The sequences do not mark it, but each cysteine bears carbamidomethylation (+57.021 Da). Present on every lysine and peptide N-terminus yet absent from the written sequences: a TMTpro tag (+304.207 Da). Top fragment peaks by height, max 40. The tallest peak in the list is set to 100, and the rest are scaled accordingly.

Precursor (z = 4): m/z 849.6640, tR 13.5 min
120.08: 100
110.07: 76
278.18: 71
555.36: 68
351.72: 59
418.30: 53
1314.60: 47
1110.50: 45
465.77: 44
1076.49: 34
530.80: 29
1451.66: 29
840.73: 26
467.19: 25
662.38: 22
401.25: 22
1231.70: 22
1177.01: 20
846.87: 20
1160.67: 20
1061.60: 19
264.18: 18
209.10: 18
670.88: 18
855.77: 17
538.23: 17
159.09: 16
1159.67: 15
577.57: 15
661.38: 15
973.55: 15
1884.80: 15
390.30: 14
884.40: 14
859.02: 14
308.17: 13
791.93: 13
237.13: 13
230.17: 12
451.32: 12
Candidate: LHFVELGSGPAVCLCHGFPESWYSWR [very likely, 90%]
Modifications: only the fixed ones
Elemental formula: C151[13C]7H224N38[15N]2O40S2
Monoisotopic mass: 3394.6340 Da
Explained intensity: 64%
Bonds covered: 12 of 25
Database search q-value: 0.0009
Protein's organism: Homo sapiens
What each peak is: immonium H at 110.07 | immonium F at 120.08 | immonium W at 159.09 | b2++ at 278.18 | b3++ at 351.72 | a1+ at 390.30 | b4++ at 401.25 | b1+ at 418.30 | b5++ at 465.77 | b2+ at 555.36 | y6+ at 884.40 | y17++ at 1076.49 | y8+ at 1110.50 | y20++ at 1177.01 | y10+ at 1314.60 | y11+ at 1451.66 | y14+ at 1884.80

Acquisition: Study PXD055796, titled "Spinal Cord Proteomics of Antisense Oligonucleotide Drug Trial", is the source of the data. The sample analysed here came from Homo sapiens. Recorded for this sample: run type: fraction series; material: spinal cord tissue; extract: high-pH reversed-phase peptide fraction; fraction: 24. The protease used was trypsin. Instrument = Orbitrap Astral; fragmentation = HCD.